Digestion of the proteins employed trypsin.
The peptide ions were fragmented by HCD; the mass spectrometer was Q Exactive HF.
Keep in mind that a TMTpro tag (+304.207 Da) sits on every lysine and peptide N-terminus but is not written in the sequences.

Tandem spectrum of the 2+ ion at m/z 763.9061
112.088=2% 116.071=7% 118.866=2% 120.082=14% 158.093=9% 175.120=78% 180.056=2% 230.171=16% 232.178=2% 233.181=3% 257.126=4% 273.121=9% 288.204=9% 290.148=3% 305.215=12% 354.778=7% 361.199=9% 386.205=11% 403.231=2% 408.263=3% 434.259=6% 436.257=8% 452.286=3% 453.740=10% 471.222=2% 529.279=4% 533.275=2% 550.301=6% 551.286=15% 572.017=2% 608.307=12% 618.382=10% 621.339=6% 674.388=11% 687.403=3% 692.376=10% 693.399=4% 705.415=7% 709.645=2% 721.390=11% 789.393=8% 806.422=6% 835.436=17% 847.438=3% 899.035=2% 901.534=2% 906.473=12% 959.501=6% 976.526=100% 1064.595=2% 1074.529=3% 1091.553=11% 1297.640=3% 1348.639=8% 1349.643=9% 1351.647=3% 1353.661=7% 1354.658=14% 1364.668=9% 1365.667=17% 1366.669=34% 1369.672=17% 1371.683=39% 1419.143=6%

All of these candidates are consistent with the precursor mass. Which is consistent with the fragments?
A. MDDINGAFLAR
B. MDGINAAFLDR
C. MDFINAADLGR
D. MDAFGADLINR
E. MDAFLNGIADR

B; MDGINAAFLDR. Ion matches (b and y): 5 for A, 15 for B, 5 for C, 5 for D and 6 for E.

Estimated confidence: 0.99
Peak assignments: imm R-NH3 (112.088), imm F (120.082), y1-NH3+ (158.093), y1+ (175.120), int(NAA) (257.126), y2-NH3+ (273.121), y2+ (290.148), cleaved tag (305.215), y3-NH3+ (386.205), y3+ (403.231), a1+ (408.263), b1+ (436.257), b2-H2O+ (533.275), y4+ (550.301), b2+ (551.286), b3+ (608.307), y5+ (621.339), y6+ (692.376), a4+ (693.399), b4+ (721.390), y7-NH3+ (789.393), y7+ (806.422), b5+ (835.436), b6+ (906.473), b7-H2O+ (959.501), y9+ (976.526), y10-NH3+ (1074.529), y10+ (1091.553)